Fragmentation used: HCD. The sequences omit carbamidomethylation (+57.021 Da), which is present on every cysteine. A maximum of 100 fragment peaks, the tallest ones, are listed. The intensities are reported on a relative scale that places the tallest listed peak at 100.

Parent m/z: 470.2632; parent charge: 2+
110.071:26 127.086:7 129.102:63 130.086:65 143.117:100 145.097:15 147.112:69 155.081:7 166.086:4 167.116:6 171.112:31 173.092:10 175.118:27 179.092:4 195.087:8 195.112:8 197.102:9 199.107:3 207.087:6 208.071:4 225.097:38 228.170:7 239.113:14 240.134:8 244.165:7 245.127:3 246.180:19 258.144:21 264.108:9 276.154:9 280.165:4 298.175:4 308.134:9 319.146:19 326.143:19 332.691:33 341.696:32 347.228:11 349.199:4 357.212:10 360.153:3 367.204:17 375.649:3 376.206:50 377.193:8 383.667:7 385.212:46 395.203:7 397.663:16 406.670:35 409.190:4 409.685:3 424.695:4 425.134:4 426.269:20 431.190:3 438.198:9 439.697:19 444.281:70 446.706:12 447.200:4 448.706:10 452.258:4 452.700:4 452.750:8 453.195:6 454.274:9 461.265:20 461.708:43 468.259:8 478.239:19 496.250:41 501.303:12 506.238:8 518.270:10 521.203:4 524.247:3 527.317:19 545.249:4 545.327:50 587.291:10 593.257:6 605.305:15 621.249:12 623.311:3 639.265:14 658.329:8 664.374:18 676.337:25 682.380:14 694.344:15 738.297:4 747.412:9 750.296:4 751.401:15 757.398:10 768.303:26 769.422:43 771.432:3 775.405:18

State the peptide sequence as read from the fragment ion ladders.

Taking the precursor at m/z 470.2632 with its charge of 2+, we get a neutral mass of 938.512 Da.

y ladder, starting at 19.018 for water plus a proton, read from the C-terminus:
y1 147.112: +128.094 = K
y2 246.180: +99.068 = V
y3 347.228: +101.048 = T
y4 444.281: +97.053 = P
y5 545.327: +101.046 = T
y6 682.380: +137.053 = H
y7 769.422: +87.042 = S
Interval from the last y ion to the full peptide (MH+): 170.10 = tentatively A + V, or G + L/I, order unknown

The b series is read from the N-terminus and starts from a proton (1.007):
b2 171.112: +170.105 = tentatively A + V, or G + L/I, order unknown
b3 258.144: +87.032 = S
b4 395.203: +137.059 = H
b5 496.250: +101.047 = T
b7 694.344: +198.094 = tentatively P + T, order unknown
Subtract the last b ion from the whole peptide (MH+, less water): 227.16 = tentatively K + V, order unknown

What the steps support is [170.105]SHTPTVK; they leave the rest open.

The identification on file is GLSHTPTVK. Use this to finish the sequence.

170.105 = GL (calculated 170.106)
Whole peptide: calculated 938.519 Da, measured 938.512.

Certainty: firm, 99%
Fragment matches: 110.071 -> imm(H), 129.102 -> y1-H2O, 130.086 -> y1-NH3, 143.117 -> a2, 147.112 -> y1, 171.112 -> b2, 197.102 -> int SH-CO, 199.107 -> int TP, 207.087 -> int SH-H2O, 225.097 -> int SH, 228.170 -> y2-H2O, 239.113 -> int HT, 240.134 -> b3-H2O, 246.180 -> y2, 258.144 -> b3, 280.165 -> int PTV-H2O, 298.175 -> int PTV, 308.134 -> int SHT-H2O, 326.143 -> int SHT, 332.691 -> y6-H2O²⁺, 341.696 -> y6²⁺, 347.228 -> y3, 367.204 -> a4, 376.206 -> y7-H2O²⁺, 377.193 -> b4-H2O, 385.212 -> y7²⁺, 395.203 -> b4, 426.269 -> y4-H2O, 444.281 -> y4, 461.265 -> precursor-H2O²⁺, 478.239 -> b5-H2O, 496.250 -> b5, 527.317 -> y5-H2O, 545.327 -> y5, 664.374 -> y6-H2O, 676.337 -> b7-H2O, 682.380 -> y6, 694.344 -> b7, 751.401 -> y7-H2O, 769.422 -> y7, 775.405 -> b8-H2O